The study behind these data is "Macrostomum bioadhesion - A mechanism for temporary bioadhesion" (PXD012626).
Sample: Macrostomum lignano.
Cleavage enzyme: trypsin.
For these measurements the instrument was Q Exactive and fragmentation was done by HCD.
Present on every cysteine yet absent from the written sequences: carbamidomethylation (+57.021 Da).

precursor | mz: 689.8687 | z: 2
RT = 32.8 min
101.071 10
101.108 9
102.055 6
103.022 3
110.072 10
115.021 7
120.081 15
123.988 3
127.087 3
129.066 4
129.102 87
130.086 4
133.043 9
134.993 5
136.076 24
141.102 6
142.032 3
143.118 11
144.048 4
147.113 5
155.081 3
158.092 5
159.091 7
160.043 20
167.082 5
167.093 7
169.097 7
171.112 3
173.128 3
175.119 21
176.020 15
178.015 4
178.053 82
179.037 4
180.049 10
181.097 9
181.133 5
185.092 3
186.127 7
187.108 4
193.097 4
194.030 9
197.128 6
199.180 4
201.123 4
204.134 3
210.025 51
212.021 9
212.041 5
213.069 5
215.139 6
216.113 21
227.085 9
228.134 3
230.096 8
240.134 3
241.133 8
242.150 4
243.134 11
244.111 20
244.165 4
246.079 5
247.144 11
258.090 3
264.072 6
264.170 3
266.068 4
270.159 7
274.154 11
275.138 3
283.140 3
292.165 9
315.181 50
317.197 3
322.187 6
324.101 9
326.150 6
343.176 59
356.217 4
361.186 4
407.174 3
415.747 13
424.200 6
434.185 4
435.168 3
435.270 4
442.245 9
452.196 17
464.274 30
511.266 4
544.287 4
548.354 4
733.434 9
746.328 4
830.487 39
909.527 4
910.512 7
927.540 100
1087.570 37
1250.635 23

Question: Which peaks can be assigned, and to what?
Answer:
mz,ion
175.119,y_1 +R
322.187,y_2 +F
435.270,y_3 +L
548.354,y_4 +I
733.434,y_6 +GQ
830.487,y_7 +P
415.747,y_7 2+
927.540,y_8 +P
464.274,y_8 2+
1087.570,y_9 +C
544.287,y_9 2+
1250.635,y_10 +Y
292.165,b_2 +KY
452.196,b_3 +C
158.092,y_1-NH3
910.512,y_8-NH3
274.154,b_2-H2O
275.138,b_2-NH3
434.185,b_3-H2O
435.168,b_3-NH3
101.108,a_1
264.170,a_2
424.200,a_3
283.140,PGQ internal
101.071,immonium Q
120.081,immonium F
133.043,immonium C(cam)
136.076,immonium Y

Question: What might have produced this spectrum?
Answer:
#1 KYCPPGQILFR (prob. 0.99)

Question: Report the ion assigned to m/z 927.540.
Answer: Identity of m/z 927.540: y_8 - the last 8 residues (PPGQILFR), charge 1+.

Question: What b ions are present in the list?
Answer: b2 and b3.